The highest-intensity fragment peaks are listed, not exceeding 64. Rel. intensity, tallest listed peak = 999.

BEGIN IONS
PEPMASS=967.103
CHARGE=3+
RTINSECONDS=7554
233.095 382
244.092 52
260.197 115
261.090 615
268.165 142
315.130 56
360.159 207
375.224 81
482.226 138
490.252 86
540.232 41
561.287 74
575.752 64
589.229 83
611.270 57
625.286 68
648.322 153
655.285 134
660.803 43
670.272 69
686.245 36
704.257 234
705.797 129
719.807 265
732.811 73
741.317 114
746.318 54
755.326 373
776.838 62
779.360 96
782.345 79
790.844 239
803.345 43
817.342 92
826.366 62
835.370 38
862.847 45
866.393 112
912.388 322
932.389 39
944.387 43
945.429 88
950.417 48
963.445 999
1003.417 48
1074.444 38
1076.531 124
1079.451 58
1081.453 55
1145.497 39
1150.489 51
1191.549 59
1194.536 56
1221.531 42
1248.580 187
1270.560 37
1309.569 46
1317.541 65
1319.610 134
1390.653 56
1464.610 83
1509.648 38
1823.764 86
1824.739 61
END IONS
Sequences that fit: no reliable match
Measured neutral mass: 2898.287 Da

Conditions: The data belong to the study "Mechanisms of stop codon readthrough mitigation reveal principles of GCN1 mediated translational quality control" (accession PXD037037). Species in the dataset: Caenorhabditis elegans and Homo sapiens. Digested with trypsin. Instrument: Q Exactive HF, HCD.